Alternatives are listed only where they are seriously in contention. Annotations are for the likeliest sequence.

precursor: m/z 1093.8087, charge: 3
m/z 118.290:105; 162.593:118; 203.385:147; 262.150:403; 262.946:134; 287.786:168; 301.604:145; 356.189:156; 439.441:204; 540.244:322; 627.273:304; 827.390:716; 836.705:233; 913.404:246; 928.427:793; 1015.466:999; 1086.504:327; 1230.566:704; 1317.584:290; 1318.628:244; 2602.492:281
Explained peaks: 262.150 = y2+ | 540.244 = y4+ | 627.273 = y5+ | 827.390 = y7+ | 913.404 = b9+ | 928.427 = y8+ | 1015.466 = y9+ | 1086.504 = y10+ | 1230.566 = y12+ | 1317.584 = y13+
Peptide call: SASSGQTFFSDVDSTDAASTSGSASTSLSYDSR
How sure: probable, 90%
Other candidates: none close
PTMs: none | Formula: C133H203N37O60 | Theoretical neutral mass: 3278.3971 Da | Mass error: +2.2 ppm | Intensity explained: 73% | Bond coverage: 10 of 32 | Protein match: PHD finger protein 19 (PHF19, Q5T6S3) | Taxon: Homo sapiens | Precursor neutral mass: 3278.404 Da

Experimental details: Organism(s): Homo sapiens. The peptides come from proteins digested with trypsin. Fragmentation mode: HCD.